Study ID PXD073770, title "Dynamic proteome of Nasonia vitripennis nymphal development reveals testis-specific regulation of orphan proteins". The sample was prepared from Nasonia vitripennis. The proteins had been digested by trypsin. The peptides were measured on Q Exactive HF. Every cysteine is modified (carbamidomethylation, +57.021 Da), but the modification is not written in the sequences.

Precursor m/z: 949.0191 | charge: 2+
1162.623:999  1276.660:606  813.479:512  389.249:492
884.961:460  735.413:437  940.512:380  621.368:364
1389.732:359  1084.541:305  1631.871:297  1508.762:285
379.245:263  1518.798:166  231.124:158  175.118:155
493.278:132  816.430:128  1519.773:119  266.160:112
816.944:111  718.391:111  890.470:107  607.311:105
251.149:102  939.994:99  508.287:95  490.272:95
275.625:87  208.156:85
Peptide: KHLEINPDHPVIDTLR
ID confidence: near certain
Chemical formula: C84H137N25O25 | Calculated monoisotopic mass: 1896.0217 Da | Intensity explained: 90% | Bond coverage: 9 of 15 | Precursor neutral mass: 1896.024 Da
Peak annotations:
175.118	y1
251.149	int(HL)
266.160	b2
379.245	b3
389.249	y3
490.272	b4-H2O
493.278	int(HLEI)
508.287	b4
621.368	b5
718.391	b6-NH3
735.413	b6
813.479	y7
816.430	y14²⁺
884.961	y15²⁺
939.994	precursor-H2O²⁺
940.512	precursor-NH3²⁺
1084.541	b9
1162.623	y10
1276.660	y11
1389.732	y12
1508.762	b13
1518.798	y13
1631.871	y14